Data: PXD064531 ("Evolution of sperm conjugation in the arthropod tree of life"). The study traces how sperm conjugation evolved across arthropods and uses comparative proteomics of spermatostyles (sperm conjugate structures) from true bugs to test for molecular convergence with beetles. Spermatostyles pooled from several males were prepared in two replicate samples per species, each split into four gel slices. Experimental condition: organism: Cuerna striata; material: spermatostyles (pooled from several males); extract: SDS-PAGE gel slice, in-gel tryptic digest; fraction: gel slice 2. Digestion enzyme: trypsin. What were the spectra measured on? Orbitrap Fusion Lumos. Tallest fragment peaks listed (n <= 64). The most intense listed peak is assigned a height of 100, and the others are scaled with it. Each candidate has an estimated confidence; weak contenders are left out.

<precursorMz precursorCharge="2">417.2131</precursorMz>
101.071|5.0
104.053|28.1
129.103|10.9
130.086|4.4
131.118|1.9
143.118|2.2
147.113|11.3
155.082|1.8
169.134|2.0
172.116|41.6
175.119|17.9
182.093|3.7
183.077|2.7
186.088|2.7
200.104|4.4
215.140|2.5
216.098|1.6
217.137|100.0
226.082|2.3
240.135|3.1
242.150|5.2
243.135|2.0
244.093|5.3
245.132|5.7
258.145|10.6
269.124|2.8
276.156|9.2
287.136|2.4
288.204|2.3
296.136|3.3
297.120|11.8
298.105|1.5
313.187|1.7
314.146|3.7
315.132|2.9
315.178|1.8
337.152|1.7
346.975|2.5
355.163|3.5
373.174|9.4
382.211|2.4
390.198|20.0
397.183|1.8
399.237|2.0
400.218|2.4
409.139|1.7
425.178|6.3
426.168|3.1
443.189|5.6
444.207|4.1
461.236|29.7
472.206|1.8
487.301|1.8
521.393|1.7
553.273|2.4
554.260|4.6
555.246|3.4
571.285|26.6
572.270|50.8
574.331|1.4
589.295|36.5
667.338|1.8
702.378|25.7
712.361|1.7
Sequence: MIQANEK
Conf.: secure
Close rivals: none found
Elemental formula: C34H60N10O12S; Theoretical neutral mass: 832.4113 Da; Backbone bonds with an ion: 6 of 6; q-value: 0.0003; Order taken from the database: none
Labelled peaks:
a2 217.137
y5-NH3 572.270
y5 589.295
y4 461.236
immonium M 104.053
y5-H2O 571.285
y6 702.378
y3 390.198
ANE-H2O internal 297.120
y1 147.113
y1-H2O 129.103
y2-H2O 258.145
y3-NH3 373.174
y2 276.156
b2 245.132
QANE internal 443.189
NE internal 244.093
IQ internal 242.150
immonium Q 101.071
y1-NH3 130.086
QA internal 200.104
y4-NH3 444.207
QAN internal 314.146
ANE internal 315.132
AN internal 186.088
NE-H2O internal 226.082
IQA internal 313.187
NE-CO internal 216.098